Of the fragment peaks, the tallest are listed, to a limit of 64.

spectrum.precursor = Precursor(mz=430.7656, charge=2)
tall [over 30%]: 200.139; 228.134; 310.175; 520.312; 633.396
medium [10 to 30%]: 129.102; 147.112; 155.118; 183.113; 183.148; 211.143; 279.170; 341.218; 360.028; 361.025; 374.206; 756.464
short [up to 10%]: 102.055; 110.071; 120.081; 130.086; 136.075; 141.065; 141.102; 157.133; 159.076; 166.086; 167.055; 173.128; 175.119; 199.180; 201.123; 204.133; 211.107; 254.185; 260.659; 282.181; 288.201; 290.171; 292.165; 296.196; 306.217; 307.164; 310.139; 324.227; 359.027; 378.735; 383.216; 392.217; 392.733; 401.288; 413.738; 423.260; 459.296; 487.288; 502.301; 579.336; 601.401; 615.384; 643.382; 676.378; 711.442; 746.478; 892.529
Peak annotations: [(147.112, "y1"), (310.175, "y2"), (423.260, "y3"), (520.312, "y4"), (260.659, "y4^2"), (633.396, "y5"), (746.478, "y6"), (228.134, "b2"), (341.218, "b3"), (129.102, "y1-18"), (130.086, "y1-17"), (292.165, "y2-18"), (502.301, "y4-18"), (211.107, "b2-17"), (200.139, "a2"), (183.148, "IP-28 internal"), (211.143, "IP internal"), (324.227, "LIP internal"), (374.206, "PLY internal"), (487.288, "IPLY internal"), (136.075, "imm. Y")]
First choice: NLIPLYK, probability 99%
Modifications: none
Elemental formula: C42H69N9O10
Backbone bonds with an ion: 6 of 6
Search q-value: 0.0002
Protein match: Elongator complex protein 1 (AXG93_909s1120, A0A176VFX7)
Protein positions: 834-840
Taxon: Marchantia polymorpha

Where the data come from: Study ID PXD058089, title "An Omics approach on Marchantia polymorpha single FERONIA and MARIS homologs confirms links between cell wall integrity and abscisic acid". Derived from Marchantia polymorpha. Sample conditions: run type: fraction series; material: thallus with rhizoids; pooled conditions: Tak-1, Tak-2, Mpfer-1, Mpmri-1; extract: strong cation exchange fractionation; fraction: SCX fraction 8. The protein sample was treated with trypsin for digestion. Instrument used: Q Exactive Plus. Fragmentation used: HCD.